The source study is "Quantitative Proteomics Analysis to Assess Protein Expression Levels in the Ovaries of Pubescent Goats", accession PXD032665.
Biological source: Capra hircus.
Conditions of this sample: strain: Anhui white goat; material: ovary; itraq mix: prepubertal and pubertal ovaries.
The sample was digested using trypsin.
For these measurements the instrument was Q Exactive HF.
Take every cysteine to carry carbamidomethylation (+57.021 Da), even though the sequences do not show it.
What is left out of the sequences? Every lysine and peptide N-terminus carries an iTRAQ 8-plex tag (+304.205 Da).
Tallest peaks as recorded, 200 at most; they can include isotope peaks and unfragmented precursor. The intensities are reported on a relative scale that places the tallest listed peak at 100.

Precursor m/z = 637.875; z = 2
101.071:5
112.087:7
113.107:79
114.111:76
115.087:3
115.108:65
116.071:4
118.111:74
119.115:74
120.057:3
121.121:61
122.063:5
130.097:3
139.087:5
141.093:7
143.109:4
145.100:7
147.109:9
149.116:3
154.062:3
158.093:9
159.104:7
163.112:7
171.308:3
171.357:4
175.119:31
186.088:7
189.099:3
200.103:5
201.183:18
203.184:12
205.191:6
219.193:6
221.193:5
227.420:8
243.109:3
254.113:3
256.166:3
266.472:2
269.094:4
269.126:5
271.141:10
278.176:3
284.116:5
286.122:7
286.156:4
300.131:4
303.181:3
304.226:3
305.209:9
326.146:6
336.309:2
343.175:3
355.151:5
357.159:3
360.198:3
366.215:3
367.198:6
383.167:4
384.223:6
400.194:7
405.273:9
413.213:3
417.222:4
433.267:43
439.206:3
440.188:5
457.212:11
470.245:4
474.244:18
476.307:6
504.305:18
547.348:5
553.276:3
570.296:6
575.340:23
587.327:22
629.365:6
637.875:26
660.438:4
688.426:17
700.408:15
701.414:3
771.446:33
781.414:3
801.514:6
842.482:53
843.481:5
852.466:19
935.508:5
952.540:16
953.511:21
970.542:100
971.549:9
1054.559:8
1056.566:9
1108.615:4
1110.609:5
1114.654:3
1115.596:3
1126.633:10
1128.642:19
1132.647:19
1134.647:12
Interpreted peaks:
175.119 → y1
303.181 → y2
360.198 → y3
417.222 → y4
474.244 → y5
587.327 → y6
700.408 → y7
771.446 → y8
842.482 → y9
433.267 → b1
504.305 → b2
575.340 → b3
688.426 → b4
801.514 → b5
158.093 → y1-NH3
286.156 → y2-NH3
343.175 → y3-NH3
400.194 → y4-NH3
457.212 → y5-NH3
570.296 → y6-NH3
405.273 → a1
476.307 → a2
547.348 → a3
660.438 → a4
629.365 → p-NH3++
637.875 → p++
186.088 → GQ internal
243.109 → GGQ internal
256.166 → AAL internal
300.131 → GGGQ internal
101.071 → imm(Q)
112.087 → imm(R-NH3)
305.209 → whole tag
113.107 → reporter ion
114.111 → reporter ion
115.108 → reporter ion
118.111 → reporter ion
119.115 → reporter ion
121.121 → reporter ion
701.414 → y7 isotope
843.481 → y9 isotope
Suggested sequence: QAALLGGGQR - 99%
Share of listed intensity explained: 63%
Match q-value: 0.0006